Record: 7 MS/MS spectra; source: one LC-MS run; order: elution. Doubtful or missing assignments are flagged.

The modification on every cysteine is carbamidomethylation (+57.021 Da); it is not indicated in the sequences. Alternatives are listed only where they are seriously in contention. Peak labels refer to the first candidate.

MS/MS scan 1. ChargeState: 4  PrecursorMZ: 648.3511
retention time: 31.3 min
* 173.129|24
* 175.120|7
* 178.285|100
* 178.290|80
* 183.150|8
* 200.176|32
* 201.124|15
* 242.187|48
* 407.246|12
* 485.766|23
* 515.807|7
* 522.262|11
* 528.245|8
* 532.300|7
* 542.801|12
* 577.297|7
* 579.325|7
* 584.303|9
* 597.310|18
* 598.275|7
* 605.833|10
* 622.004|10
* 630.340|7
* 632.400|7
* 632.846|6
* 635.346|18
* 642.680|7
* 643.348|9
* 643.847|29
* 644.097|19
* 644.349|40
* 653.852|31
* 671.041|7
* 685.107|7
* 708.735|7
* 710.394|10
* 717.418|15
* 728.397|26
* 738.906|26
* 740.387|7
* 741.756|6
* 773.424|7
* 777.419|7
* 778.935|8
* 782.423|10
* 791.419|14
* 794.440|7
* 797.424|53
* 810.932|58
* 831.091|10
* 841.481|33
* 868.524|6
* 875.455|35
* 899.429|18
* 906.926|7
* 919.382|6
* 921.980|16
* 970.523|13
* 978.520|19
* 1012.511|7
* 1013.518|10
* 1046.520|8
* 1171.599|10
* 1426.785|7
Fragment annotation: nothing assigned
Putative peptide: no peptide assigned

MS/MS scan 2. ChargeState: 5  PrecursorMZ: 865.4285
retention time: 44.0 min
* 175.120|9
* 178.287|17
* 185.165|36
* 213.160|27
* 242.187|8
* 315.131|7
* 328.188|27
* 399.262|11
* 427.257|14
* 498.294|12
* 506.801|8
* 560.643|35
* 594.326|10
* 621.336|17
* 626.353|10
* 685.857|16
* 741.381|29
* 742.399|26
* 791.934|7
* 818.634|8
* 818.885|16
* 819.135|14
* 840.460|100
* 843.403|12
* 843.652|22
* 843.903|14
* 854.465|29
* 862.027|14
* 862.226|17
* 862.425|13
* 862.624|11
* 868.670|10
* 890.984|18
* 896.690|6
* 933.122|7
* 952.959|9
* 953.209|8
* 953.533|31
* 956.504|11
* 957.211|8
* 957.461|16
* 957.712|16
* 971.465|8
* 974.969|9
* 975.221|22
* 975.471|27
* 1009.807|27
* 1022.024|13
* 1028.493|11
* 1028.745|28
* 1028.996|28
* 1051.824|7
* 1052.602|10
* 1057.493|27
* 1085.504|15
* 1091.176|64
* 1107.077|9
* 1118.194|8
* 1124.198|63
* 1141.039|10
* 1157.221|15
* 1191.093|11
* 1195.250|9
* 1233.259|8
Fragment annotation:
m/z 175.120: y1 +R
m/z 506.801: y8(2+)
m/z 621.336: y11(2+) +GGD
m/z 685.857: y12(2+) +E
m/z 742.399: y13(2+) +I
m/z 791.934: y14(2+) +V
m/z 840.460: y15(2+) +P
m/z 560.643: y15(3+)
m/z 890.984: y16(2+) +T
m/z 594.326: y16(3+)
m/z 956.504: y17(2+) +M
m/z 1022.024: y18(2+) +M
m/z 1107.077: y20(2+) +GI
m/z 933.122: y25(3+)
m/z 971.465: y26(3+) +D
m/z 1009.807: y27(3+) +D
m/z 1057.493: y28(3+) +E(+14.02)
m/z 1091.176: y29(3+) +T
m/z 1124.198: y30(3+) +V
m/z 1157.221: y31(3+) +V
m/z 1233.259: y33(3+) +DL
m/z 213.160: b2 +LV
m/z 328.188: b3 +D
m/z 427.257: b4 +V
m/z 498.294: b5 +A
m/z 626.353: b6 +Q
m/z 741.381: b7 +D
m/z 854.465: b8 +L
m/z 953.533: b9 +V
m/z 1052.602: b10 +V
m/z 1141.039: b21(2+)
m/z 185.165: a2
m/z 399.262: a4
m/z 862.027: p-NH3(5+)
m/z 315.131: int. AQD
m/z 862.226: p-NH3(5+) iso1
m/z 862.425: p-NH3(5+) iso2
m/z 862.624: p-NH3(5+) iso3
Putative peptide: LVDVAQDLVVTE(+14.02)DDCGTHEGIMMTPVIEGGDVKEPLRDR (30%); or LVDVAQDLVVTEDDCGTHE(+14.02)GIMMTPVIEGGDVKEPLRDR (25%); or LVDVAQDLVVTED(+14.02)DCGTHEGIMMTPVIEGGDVKEPLRDR (15%); or LVDVAQDLVVTEDD(+14.02)CGTHEGIMMTPVIEGGDVKEPLRDR (15%)
These differ only in where the modification sits.

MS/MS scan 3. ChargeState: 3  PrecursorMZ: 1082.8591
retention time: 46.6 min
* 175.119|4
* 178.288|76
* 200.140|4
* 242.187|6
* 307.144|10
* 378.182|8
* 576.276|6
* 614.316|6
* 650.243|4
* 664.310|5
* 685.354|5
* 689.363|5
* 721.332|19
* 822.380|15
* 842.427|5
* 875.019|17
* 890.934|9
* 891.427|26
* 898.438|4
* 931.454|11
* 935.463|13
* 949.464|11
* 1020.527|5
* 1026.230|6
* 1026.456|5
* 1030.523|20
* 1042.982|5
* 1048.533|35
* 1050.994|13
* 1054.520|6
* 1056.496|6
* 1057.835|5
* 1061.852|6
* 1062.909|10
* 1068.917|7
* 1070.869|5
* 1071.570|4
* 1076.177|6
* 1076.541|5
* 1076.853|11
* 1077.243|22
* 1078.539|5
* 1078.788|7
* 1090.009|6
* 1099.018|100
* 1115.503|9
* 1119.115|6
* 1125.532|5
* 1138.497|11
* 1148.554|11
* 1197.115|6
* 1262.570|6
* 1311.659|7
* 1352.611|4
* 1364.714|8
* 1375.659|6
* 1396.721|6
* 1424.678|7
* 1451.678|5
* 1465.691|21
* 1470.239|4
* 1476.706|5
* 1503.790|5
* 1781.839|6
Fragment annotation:
m/z 307.144: y2 +CK
m/z 378.182: y3 +A
m/z 664.310: y6 +SQA
m/z 721.332: y7 +G
m/z 822.380: y8 +T
m/z 935.463: y9 +L
m/z 1099.018: y21(2+)
m/z 1148.554: y22(2+) +V
m/z 614.316: b6
m/z 685.354: b7 +A
m/z 949.464: b9 +TY
m/z 1048.533: b10 +V
m/z 1090.009: y21-H2O(2+)
m/z 931.454: b9-H2O
m/z 1030.523: b10-H2O
m/z 1076.177: p-H2O(3+)
Putative peptide: SADVQLATYVPPPSETNYSAAFLTGSQAACK at M+2 (90%)

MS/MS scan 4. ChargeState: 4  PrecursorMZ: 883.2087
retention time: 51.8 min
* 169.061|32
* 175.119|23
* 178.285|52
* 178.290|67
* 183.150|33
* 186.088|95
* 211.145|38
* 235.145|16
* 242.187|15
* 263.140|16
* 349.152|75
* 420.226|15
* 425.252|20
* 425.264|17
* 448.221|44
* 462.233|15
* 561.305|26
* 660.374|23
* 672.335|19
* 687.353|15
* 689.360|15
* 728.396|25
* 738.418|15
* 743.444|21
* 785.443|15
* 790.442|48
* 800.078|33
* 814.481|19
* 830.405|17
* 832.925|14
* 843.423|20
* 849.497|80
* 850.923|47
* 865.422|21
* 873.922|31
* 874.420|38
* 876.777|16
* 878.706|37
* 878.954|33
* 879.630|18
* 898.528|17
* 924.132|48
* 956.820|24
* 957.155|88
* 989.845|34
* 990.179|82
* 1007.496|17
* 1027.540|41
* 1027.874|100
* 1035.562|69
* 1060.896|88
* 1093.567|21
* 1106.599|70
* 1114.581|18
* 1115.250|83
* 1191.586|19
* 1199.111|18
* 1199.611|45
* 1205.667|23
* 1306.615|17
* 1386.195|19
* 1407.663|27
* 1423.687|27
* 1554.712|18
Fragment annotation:
m/z 175.119: y1 +R
m/z 425.264: y3 +HI
m/z 849.497: y7
m/z 425.252: y7(2+)
m/z 1035.562: y9 +GE
m/z 1106.599: y10 +A
m/z 1205.667: y11 +V
m/z 830.405: y14(2+) +YCM
m/z 1199.611: y21(2+)
m/z 800.078: y21(3+)
m/z 924.132: y25(3+)
m/z 957.155: y26(3+) +V
m/z 990.179: y27(3+) +V
m/z 1027.874: y28(3+) +L
m/z 1060.896: y29(3+) +V
m/z 1115.250: y30(3+) +Y
m/z 186.088: b2 +GQ
m/z 349.152: b3 +Y
m/z 448.221: b4 +V
m/z 561.305: b5 +L
m/z 660.374: b6 +V
m/z 169.061: b2-NH3
m/z 1114.581: b11-NH3
m/z 420.226: a4
m/z 878.706: p-NH3(4+)
m/z 183.150: int. IP-CO
m/z 211.145: int. IP
m/z 235.145: int. YV-CO
m/z 242.187: int. LK
m/z 263.140: int. YV
m/z 878.954: p-NH3(4+) iso1
Putative peptide: GQYVLVVDGSIPLKDN(+0.98)GIYCMVAGEPIVDHIR at M+1 (60%); or GQYVLVVDGSIPLKDNGIYCMVAGEPIVDHIR at M+2 (30%)
The 1 Da shift has two readings: isotope or deamidation.

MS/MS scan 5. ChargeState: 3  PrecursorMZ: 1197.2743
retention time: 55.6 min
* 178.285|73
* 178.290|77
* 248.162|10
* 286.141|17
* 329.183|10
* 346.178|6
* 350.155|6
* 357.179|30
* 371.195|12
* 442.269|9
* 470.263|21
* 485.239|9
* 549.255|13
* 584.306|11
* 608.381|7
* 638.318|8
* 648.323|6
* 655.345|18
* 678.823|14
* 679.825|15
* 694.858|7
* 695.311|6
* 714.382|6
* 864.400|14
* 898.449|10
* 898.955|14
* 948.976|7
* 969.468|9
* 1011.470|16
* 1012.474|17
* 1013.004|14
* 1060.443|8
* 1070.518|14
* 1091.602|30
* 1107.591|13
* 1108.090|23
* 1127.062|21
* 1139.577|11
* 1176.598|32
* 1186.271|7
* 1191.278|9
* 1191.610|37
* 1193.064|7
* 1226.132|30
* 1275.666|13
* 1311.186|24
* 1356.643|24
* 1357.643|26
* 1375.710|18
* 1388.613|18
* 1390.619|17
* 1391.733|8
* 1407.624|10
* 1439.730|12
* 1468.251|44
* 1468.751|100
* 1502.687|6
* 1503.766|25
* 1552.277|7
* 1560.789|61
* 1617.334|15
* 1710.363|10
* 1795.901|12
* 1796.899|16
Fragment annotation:
m/z 694.858: y14(2+)
m/z 1795.901: y17 +PFY
m/z 898.449: y17(2+)
m/z 948.976: y18(2+) +T
m/z 1013.004: y19(2+) +Q
m/z 1070.518: y20(2+) +D
m/z 1127.062: y21(2+) +L
m/z 1176.598: y22(2+) +V
m/z 1226.132: y23(2+) +V
m/z 1275.666: y24(2+) +V
m/z 1311.186: y25(2+) +A
m/z 1375.710: y26(2+) +E
m/z 1439.730: y27(2+) +Q
m/z 1468.251: y28(2+) +G
m/z 1503.766: y29(2+) +A
m/z 1560.789: y30(2+) +N
m/z 1617.334: y31(2+) +I
m/z 1710.363: y33(2+) +DA
m/z 286.141: b3 +AVD
m/z 357.179: b4 +A
m/z 470.263: b5 +I
m/z 584.306: b6 +N
m/z 655.345: b7 +A
m/z 969.468: b10 +GQE
m/z 1139.577: b12 +AV
m/z 442.269: y4-H2O
m/z 1552.277: y30-NH3(2+)
m/z 638.318: b7-NH3
m/z 329.183: a4
m/z 1191.278: p-H2O(3+)
m/z 1191.610: p-NH3(3+)
m/z 346.178: int. TPF
m/z 695.311: int. PFYAES
m/z 898.955: y17(2+) iso1
m/z 1468.751: y28(2+) iso1
m/z 1796.899: y17 iso1
Putative peptide: AVDAINAGQEAVVVLDQTPFYAESGGQVGDKGE(+14.02)LK (55%); or AVDAINAGQEAVVVLDQTPFYAE(+14.02)SGGQVGDKGELK (15%); or AVDAINAGQEAVVVLDQTPFYAESGGQVGD(+14.02)KGELK (5%)
These differ only in where the modification sits.

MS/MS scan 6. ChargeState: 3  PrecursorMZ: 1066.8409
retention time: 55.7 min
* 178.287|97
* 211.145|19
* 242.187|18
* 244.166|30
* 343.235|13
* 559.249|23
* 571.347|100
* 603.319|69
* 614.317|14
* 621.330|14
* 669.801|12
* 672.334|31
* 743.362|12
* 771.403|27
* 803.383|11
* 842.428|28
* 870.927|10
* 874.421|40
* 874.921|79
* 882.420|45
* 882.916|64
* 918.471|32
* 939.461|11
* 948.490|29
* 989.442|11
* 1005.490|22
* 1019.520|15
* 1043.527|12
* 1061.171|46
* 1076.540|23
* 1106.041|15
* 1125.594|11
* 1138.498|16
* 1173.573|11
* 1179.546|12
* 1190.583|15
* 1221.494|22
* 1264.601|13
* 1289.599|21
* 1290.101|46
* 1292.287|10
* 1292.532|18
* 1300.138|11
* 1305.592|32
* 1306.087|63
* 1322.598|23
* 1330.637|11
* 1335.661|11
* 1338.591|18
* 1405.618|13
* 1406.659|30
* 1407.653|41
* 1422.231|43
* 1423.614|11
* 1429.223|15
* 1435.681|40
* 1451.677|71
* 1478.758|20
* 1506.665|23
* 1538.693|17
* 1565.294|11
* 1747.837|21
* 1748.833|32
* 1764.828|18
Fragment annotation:
m/z 559.249: y5
m/z 672.334: y6 +I
m/z 771.403: y7 +V
m/z 918.471: y8 +F
m/z 1019.520: y9 +T
m/z 1076.540: y10 +G
m/z 1190.583: y11 +N
m/z 1406.659: y13 +TD
m/z 1747.837: y16 +PLM
m/z 874.421: y16(2+)
m/z 614.317: b5
m/z 743.362: b6 +E
m/z 842.428: b7 +V
m/z 1005.490: b8 +Y
m/z 1338.591: b11 +M(+15.99)GE
m/z 669.801: b11(2+)
m/z 1451.677: b12 +I
m/z 1061.171: p-NH3(3+)
m/z 874.921: y16(2+) iso1
m/z 1407.653: y13 iso1
m/z 1748.833: y16 iso1
Putative peptide: DIKEQEVYM(+15.99)GEIPLMTDNGTFVIN(-17.03)GTER (65%)

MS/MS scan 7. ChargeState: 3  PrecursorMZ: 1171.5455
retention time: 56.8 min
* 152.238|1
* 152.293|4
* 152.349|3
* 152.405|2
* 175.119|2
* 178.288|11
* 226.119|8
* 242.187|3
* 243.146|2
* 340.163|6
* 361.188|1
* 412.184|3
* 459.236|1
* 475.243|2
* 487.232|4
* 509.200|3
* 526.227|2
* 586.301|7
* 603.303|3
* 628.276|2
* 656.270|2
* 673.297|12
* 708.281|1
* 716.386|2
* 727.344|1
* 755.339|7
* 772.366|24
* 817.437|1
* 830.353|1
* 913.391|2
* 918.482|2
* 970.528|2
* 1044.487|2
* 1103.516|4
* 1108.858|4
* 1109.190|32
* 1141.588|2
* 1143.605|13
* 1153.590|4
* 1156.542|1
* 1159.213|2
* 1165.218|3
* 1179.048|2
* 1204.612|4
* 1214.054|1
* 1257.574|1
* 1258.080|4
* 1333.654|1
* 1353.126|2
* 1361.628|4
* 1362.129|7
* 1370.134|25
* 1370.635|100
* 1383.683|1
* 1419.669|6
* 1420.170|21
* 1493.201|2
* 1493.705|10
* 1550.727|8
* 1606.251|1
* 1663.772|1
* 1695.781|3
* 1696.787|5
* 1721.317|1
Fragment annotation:
m/z 175.119: y1 +R
m/z 475.243: y3 +YH
m/z 603.303: y5 +GA
m/z 716.386: y6 +L
m/z 817.437: y7 +T
m/z 918.482: y8 +T
m/z 1204.612: y11 +GTQ
m/z 1333.654: y12 +E
m/z 1695.781: y16
m/z 1214.054: y22(2+)
m/z 1257.574: y23(2+) +S
m/z 1370.134: y25(2+) +PQ
m/z 1419.669: y26(2+) +V
m/z 1493.201: y27(2+) +F
m/z 1108.858: y30(3+) +PQN
m/z 412.184: b4
m/z 526.227: b5 +N
m/z 673.297: b6 +F
m/z 772.366: b7 +V
m/z 1361.628: y25-NH3(2+)
m/z 509.200: b5-NH3
m/z 656.270: b6-NH3
m/z 755.339: b7-NH3
m/z 340.163: int. PQN
m/z 361.188: int. NFV
m/z 487.232: int. PQNF
m/z 586.301: int. PQNFV
m/z 1109.190: y30(3+) iso1
m/z 1258.080: y23(2+) iso1
m/z 1362.129: y25-NH3(2+) iso1
m/z 1370.635: y25(2+) iso1
m/z 1420.170: y26(2+) iso1
m/z 1493.705: y27(2+) iso1
m/z 1696.787: y16 iso1
Putative peptide: ADPQNFVPQSAWMETLGSMSEGTQTTLGAYHR at M+2 (85%)

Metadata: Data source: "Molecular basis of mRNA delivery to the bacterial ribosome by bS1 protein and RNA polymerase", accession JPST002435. The sample derives from Escherichia coli. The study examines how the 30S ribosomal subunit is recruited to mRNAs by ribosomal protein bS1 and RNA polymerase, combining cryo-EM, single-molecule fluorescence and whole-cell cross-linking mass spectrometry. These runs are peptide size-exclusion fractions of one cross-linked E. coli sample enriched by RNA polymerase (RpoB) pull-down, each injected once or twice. Recorded for this sample: fraction: peptide SEC fraction 6. Peptides were produced with trypsin as the protease. Acquisition: HCD on Orbitrap Fusion Lumos.